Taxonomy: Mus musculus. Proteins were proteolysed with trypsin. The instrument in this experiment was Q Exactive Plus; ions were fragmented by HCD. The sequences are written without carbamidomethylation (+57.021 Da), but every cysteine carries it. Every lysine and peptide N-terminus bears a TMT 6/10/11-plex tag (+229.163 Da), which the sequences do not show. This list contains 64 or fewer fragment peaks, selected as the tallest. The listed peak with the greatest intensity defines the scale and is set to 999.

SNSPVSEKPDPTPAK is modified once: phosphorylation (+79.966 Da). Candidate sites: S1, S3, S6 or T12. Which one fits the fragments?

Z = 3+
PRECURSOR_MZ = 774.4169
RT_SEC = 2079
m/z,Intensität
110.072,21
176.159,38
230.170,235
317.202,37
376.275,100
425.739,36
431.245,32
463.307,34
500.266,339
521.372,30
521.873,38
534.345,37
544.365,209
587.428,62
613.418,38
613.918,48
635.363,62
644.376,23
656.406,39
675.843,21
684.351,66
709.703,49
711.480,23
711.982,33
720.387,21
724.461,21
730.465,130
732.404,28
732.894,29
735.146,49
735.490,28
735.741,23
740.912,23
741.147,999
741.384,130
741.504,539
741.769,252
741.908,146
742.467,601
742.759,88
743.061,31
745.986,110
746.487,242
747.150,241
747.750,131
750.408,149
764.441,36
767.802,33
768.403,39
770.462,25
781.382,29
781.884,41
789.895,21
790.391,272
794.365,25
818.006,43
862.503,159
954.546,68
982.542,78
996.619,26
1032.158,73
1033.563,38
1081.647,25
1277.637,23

Ion(s) b1 at 317.202 and b2 at 431.245: match for S3, no match for S1. A fit to y10^2 at 764.441, b5 at 794.365 and y12^2 at 862.503 is obtained with S3 and not with S6. Looking at y5 at 742.467, b10^2 at 790.391 and y12^2 at 862.503, the match is with S3, not with T12. The modification sits at S3, so the peptide is SNS[+79.9663]PVSEKPDPTPAK.

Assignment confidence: 0.99
Peaks accounted for: 742.467 y5; 500.266 b3-H3PO4; 790.391 b10^2; 230.170 tag ion; 544.365 y3; 862.503 y12^2; 376.275 y1; 954.546 y7; 684.351 b8^2; 635.363 b8-H3PO4^2; 781.884 b10-NH3^2; 656.406 y8^2; 317.202 b1; 764.441 y10^2; 431.245 b2; 781.382 b10-H2O^2; 794.365 b5; 770.462 PVSEK internal; 675.843 b8-NH3^2; 724.461 y5-H2O